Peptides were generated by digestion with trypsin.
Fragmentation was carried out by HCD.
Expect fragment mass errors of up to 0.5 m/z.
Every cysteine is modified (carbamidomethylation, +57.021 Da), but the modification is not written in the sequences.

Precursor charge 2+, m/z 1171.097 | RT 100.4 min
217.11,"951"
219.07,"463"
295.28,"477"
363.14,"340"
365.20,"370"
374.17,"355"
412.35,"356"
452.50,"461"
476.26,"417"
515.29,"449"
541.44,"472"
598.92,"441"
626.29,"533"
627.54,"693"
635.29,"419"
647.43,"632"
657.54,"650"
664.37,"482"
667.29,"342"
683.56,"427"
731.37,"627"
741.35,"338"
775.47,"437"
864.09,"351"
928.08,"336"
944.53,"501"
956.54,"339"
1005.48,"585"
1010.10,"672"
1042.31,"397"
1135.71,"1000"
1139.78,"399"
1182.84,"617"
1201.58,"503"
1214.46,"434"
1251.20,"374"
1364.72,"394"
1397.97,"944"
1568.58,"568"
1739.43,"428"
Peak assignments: 452.50 is y4, 1397.97 is y13, 476.26 is b5, 944.53 is b10
Proposed sequence: LGTGM[+15.9949]QGLGLGEVAYQNALAYAK [0.60]